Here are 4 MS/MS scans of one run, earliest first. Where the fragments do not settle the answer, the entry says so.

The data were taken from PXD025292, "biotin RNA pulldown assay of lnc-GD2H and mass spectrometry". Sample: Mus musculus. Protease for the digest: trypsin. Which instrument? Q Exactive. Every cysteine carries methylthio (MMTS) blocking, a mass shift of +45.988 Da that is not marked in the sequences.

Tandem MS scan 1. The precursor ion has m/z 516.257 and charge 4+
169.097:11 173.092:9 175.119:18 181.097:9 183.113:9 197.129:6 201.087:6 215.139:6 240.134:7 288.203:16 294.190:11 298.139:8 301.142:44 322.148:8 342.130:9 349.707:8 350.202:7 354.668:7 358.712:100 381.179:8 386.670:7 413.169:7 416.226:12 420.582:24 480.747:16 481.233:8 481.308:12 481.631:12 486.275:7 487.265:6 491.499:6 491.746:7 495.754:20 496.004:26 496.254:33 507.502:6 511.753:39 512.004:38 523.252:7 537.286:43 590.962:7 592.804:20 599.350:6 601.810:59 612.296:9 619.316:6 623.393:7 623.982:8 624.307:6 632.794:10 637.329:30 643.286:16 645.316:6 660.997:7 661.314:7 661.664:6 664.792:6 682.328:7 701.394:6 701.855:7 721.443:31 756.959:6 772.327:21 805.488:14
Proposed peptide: unassigned
Measured neutral mass: 2060.999 Da

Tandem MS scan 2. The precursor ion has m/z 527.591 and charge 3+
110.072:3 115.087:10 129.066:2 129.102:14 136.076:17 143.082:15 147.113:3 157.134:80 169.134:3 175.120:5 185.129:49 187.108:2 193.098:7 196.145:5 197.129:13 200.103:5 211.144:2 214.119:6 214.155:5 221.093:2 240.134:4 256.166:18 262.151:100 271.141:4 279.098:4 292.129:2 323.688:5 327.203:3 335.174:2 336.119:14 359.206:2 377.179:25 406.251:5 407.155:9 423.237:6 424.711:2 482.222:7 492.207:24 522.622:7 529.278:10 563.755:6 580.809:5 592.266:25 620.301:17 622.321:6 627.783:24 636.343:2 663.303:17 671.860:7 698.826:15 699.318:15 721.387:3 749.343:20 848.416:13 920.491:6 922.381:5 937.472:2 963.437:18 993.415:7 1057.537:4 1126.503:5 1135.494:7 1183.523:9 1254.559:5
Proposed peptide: no reliable match
Measured neutral mass: 1579.751 Da

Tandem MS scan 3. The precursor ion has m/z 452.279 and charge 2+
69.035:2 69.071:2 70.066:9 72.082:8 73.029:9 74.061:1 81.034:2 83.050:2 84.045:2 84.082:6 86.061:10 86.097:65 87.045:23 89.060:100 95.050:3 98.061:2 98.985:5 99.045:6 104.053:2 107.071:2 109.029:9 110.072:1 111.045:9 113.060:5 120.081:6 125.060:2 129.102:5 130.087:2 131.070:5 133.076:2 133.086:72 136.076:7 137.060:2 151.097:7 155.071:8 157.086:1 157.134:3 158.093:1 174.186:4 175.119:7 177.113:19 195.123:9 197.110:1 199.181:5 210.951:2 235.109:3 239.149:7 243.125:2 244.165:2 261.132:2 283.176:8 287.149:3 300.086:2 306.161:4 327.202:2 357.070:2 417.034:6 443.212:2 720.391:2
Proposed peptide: no confident match
Measured neutral mass: 902.543 Da

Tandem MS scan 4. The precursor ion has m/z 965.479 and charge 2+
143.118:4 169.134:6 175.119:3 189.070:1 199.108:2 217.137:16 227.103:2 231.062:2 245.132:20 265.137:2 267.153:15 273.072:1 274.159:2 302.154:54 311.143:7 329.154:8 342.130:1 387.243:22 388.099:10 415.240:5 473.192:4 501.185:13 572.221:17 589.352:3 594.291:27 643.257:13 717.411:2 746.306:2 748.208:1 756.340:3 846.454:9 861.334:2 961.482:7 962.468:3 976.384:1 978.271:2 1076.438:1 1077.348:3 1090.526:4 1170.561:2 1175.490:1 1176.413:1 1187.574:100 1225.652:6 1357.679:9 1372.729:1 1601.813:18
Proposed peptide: unknown
Measured neutral mass: 1928.943 Da